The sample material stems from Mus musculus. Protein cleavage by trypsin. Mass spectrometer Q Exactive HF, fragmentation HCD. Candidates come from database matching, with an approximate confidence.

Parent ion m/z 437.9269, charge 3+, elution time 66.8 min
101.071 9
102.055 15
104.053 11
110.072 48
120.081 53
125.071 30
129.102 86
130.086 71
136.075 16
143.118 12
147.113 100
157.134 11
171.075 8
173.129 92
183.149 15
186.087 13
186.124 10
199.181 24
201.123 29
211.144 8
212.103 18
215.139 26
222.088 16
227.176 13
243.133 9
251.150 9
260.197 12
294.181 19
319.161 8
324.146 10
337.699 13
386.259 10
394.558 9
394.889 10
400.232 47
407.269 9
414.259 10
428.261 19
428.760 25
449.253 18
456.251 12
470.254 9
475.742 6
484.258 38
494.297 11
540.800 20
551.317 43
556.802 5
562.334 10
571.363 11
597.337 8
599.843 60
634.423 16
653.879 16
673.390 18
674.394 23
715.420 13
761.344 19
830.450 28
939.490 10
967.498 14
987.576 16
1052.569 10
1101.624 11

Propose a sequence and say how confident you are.
LPNSEIRELLK
Estimated confidence: very high, 99%

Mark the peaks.
147.113,y1
129.102,y1-18
130.086,y1-17
599.843,y10^2
400.232,y10^3
551.317,y9^2
987.576,y8
102.055,imm. E
183.149,a2
260.197,y2
1101.624,y9
494.297,y8^2
1052.569,b9
939.490,b8
386.259,y6^2
470.254,b8^2
211.144,b2